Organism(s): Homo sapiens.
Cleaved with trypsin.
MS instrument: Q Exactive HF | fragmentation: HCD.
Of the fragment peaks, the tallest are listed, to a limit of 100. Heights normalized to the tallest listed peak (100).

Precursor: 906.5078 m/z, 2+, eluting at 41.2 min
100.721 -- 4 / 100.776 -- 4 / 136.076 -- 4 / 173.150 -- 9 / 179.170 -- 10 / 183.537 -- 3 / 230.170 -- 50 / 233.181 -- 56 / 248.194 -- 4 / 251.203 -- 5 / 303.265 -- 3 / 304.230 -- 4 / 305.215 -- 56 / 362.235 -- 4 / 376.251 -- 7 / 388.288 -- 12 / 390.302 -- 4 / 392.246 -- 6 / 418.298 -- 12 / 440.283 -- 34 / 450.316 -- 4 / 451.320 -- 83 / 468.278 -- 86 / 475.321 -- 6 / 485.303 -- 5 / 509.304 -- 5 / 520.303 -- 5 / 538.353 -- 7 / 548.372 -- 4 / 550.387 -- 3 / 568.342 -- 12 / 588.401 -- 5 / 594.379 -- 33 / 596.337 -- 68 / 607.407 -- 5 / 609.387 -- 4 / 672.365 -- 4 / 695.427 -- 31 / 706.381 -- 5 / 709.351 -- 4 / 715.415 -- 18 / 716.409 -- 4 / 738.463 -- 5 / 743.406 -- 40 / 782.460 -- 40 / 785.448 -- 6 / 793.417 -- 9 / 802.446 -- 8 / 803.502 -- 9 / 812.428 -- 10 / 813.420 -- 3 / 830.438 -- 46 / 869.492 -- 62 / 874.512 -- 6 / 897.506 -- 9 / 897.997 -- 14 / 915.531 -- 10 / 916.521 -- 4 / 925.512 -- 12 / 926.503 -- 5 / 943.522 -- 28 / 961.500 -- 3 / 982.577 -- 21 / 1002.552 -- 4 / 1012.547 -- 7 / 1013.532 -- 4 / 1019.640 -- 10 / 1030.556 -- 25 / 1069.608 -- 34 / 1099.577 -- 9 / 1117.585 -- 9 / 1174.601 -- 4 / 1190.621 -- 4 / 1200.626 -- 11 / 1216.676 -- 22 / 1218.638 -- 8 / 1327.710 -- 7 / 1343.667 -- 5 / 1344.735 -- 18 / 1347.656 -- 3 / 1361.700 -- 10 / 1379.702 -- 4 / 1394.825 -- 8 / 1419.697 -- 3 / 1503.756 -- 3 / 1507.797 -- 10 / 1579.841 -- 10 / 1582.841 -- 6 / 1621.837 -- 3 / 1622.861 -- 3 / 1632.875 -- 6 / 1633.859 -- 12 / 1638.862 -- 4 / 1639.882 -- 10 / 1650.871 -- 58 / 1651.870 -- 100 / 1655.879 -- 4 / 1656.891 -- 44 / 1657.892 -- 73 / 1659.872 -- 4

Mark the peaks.
468.28 b1, 451.32 y1, 596.34 b2, 869.49 y5, 305.22 whole tag, 830.44 b4, 743.41 b3, 782.46 y4, 1069.61 y7, 440.28 a1, 594.38 y2, 695.43 y3, 943.52 b5, 1030.56 b6, 1216.68 y8, 982.58 y6, 1344.74 y9, 715.42 a3, 898.00 parent-NH3++, 925.51 b5-H2O, 568.34 a2, 1200.63 b8-H2O, 812.43 b4-H2O, 1361.70 b9, 915.53 a5, 1099.58 b7-H2O, 1117.59 b7, 897.51 parent-H2O++, 1218.64 b8, 802.45 a4, 1327.71 y9-NH3, 1012.55 b6-H2O, 926.50 b5-NH3, 136.08 immonium Y, 1013.53 b6-NH3

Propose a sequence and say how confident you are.
[TMTpro]-YQFSLSSTE[Methyl]K[TMTpro]
Match probability: 90%

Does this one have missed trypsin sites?
None.